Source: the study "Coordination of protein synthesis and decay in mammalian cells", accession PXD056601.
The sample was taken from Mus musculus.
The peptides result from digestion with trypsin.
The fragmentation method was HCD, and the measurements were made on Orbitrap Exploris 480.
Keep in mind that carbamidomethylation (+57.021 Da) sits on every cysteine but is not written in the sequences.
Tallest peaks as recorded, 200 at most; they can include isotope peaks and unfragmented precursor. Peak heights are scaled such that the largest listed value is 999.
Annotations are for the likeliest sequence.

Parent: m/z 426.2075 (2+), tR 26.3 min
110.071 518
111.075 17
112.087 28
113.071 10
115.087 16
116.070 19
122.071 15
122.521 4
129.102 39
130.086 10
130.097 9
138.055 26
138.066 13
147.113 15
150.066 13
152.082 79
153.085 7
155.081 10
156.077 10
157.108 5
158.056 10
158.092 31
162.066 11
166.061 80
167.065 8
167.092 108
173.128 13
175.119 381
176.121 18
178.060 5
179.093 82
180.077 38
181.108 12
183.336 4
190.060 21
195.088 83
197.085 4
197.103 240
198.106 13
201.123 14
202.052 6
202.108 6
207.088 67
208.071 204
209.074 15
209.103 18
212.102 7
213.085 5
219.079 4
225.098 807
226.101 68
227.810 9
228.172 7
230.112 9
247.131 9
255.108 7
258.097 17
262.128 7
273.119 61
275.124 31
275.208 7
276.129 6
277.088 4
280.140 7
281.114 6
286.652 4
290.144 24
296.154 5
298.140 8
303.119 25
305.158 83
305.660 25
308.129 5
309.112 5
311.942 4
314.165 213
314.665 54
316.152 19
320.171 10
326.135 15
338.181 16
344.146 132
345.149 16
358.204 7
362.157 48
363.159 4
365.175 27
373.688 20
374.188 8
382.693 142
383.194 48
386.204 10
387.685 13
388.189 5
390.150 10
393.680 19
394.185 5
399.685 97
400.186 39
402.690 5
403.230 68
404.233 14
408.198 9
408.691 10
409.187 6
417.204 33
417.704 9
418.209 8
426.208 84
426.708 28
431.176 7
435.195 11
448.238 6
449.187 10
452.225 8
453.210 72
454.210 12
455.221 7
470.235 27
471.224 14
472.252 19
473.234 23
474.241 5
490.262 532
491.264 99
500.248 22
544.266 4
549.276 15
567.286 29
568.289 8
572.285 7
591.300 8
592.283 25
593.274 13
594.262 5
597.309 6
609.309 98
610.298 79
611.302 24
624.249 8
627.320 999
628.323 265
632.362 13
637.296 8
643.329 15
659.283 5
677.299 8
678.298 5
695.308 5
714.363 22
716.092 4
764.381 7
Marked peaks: 110.071 is imm H, 111.075 is imm H iso1, 112.087 is imm R-NH3, 157.108 is y1-H2O, 158.092 is y1-NH3, 173.128 is internal-SL-CO, 175.119 is y1, 176.121 is y1 iso1, 197.103 is a2, 198.106 is a2 iso1, 201.123 is internal-SL, 207.088 is b2-H2O, 225.098 is b2, 226.101 is b2 iso1, 247.131 is internal-HH-CO, 273.119 is y2-NH3, 275.124 is internal-HH, 276.129 is internal-HH iso1, 290.144 is y2, 298.140 is internal-SLD-H2O, 305.158 is y5-H2O++, 305.660 is y5-H2O++ iso1, 314.165 is y5++, 314.665 is y5++ iso1, 316.152 is internal-SLD, 320.171 is internal-HSL-H2O, 338.181 is internal-HSL, 344.146 is b3-H2O, 345.149 is b3-H2O iso1, 362.157 is b3, 363.159 is b3 iso1, 373.688 is y6-H2O++, 374.188 is y6-H2O++ iso1, 382.693 is y6++, 383.194 is y6++ iso1, 386.204 is y3-NH3, 403.230 is y3, 404.233 is y3 iso1, 417.204 is precursor-H2O++, 417.704 is precursor-H2O++ iso1, 418.209 is precursor-H2O++ iso2, 426.208 is precursor++, 426.708 is precursor++ iso1, 431.176 is b4-H2O, 449.187 is b4, 453.210 is internal-HSLD, 454.210 is internal-HSLD iso1, 472.252 is y4-H2O, 473.234 is y4-NH3, 474.241 is y4-NH3 iso1, 490.262 is y4, 491.264 is y4 iso1, 544.266 is b5-H2O, 609.309 is y5-H2O, 610.298 is y5-NH3, 611.302 is y5-NH3 iso1, 627.320 is y5, 628.323 is y5 iso1, 659.283 is b6-H2O, 677.299 is b6, 678.298 is b6 iso1, 764.381 is y6
Candidates:
#1 SHHSLDR, probability 99%
PTMs: none
Molecular formula: C34H54N14O12
Precursor mass error: -4.8 ppm
Backbone bonds with an ion: 6 of 6
From protein: Fatty acid synthase (Fasn, P19096)
Location: 2400-2406
Observed mass: 850.400 Da
Order not fixed by the main ion series: none